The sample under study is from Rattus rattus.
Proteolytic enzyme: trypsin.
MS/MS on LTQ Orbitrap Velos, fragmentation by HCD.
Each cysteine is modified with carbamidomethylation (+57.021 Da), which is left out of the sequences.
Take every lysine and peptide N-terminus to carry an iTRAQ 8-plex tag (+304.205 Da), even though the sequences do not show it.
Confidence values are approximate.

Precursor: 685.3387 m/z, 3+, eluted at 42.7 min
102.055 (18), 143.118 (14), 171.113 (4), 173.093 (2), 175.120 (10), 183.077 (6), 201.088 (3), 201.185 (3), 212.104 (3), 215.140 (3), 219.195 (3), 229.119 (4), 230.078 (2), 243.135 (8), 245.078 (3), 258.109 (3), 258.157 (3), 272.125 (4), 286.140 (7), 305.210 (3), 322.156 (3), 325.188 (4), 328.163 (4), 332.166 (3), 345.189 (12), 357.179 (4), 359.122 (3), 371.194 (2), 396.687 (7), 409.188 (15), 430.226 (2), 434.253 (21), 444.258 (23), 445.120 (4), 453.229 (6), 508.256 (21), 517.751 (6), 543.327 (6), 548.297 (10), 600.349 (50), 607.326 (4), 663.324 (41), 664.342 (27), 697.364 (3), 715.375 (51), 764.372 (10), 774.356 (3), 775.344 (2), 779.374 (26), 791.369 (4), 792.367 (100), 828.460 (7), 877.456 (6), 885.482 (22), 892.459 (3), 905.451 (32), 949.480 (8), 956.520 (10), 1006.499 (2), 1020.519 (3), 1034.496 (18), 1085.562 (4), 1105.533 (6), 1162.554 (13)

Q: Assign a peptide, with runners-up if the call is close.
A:
  ENDEIEAGIDGVVSM[Oxidation]R (secure, 99%)

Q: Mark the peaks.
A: 102.055 = immonium E; 143.118 = GI-CO internal; 171.113 = GI internal; 173.093 = EA-CO internal; 175.120 = y1; 183.077 = EA-H2O internal; 201.088 = EA internal; 215.140 = EI-CO internal; 229.119 = ID internal; 230.078 = ND internal; 243.135 = EI internal; 245.078 = DE internal; 258.109 = EAG internal; 258.157 = y2-CH4SO; 272.125 = DGV internal; 286.140 = GID internal; 305.210 = cleaved tag; 322.156 = y2; 345.189 = y3-CH4SO; 357.179 = AGID internal; 359.122 = NDE internal; 371.194 = IEAG internal; 409.188 = y3; 434.253 = b1; 444.258 = y4-CH4SO; 508.256 = y4; 543.327 = y5-CH4SO; 548.297 = b2; 600.349 = y6-CH4SO; 607.326 = y5; 663.324 = b3; 664.342 = y6; 715.375 = y7-CH4SO; 764.372 = a4; 774.356 = b4-H2O; 775.344 = b4-NH3; 779.374 = y7; 792.367 = b4; 828.460 = y8-CH4SO; 877.456 = a5; 885.482 = y9-CH4SO; 892.459 = y8; 905.451 = b5; 949.480 = y9; 956.520 = y10-CH4SO; 1006.499 = a6; 1020.519 = y10; 1034.496 = b6; 1085.562 = y11-CH4SO; 1105.533 = b7; 1162.554 = b8

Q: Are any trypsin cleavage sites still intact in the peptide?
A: The peptide contains none.